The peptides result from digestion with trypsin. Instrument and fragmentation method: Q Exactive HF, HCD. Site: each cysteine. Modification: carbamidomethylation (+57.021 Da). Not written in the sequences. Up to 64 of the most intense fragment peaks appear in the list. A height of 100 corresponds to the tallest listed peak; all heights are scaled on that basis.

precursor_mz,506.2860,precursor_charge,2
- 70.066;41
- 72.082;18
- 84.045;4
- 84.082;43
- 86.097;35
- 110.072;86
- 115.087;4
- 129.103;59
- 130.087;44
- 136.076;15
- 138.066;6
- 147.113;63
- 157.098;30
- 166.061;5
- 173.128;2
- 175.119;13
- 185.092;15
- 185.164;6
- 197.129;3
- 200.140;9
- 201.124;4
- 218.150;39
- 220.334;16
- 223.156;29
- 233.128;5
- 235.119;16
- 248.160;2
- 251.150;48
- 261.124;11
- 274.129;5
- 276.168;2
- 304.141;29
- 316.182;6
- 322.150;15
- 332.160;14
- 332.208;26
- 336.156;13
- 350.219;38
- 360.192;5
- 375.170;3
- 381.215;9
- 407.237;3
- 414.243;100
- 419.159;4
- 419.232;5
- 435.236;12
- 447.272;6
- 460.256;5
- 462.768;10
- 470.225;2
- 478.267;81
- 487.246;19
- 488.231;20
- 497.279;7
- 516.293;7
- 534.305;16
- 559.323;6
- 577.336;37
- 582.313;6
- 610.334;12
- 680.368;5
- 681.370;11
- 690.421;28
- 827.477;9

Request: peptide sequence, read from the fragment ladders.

Precursor m/z 506.2860, charge 2+, neutral mass 1010.557 Da.

The y ladder begins at 19.018 (water plus a proton) and is read from the C-terminus:
y1 147.113: +128.095 = K
y2 218.150: +71.037 = A
y3 381.215: +163.065 = Y
y4 478.267: +97.052 = P
y5 577.336: +99.069 = V
y6 690.421: +113.085 = L/I
y7 827.477: +137.056 = H
Step from the final y ion to the whole peptide (MH+): 184.09 = possibly P + S

From the N-terminus, the b series, with one proton (1.007) as its origin:
b2 185.092: +184.085 = possibly P + S
b3 322.150: +137.058 = H
b4 435.236: +113.086 = L/I
b5 534.305: +99.069 = V

The steps fix [184.085 Da]HLVPYAK, where a mass stands for residues that they leave open. Leu and Ile weigh the same, so both are written L.

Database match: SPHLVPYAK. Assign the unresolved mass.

184.085: SP, 184.085 by calculation
Calculated mass 1010.555 Da; observed 1010.557 Da.

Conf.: 99%
Fragment assignments:
70.066  P immonium
72.082  V immonium
84.082  K-NH3 immonium
86.097  L/I immonium
110.072  H immonium
129.103  y1-H2O
130.087  y1-NH3
136.076  Y immonium
147.113  y1
157.098  a2
185.092  b2
197.129  VP internal
200.140  y2-H2O
201.124  y2-NH3
218.150  y2
223.156  HL-CO internal
233.128  PY-CO internal
235.119  PH internal
251.150  HL internal
261.124  PY internal
304.141  b3-H2O
316.182  b6(2+)
322.150  b3
332.160  PYA internal
350.219  HLV internal
360.192  VPY internal
381.215  y3
414.243  y7(2+)
435.236  b4
447.272  PHLV internal
460.256  y4-H2O
462.768  y8(2+)
478.267  y4
497.279  prec-H2O(2+)
516.293  b5-H2O
534.305  b5
577.336  y5
690.421  y6
827.477  y7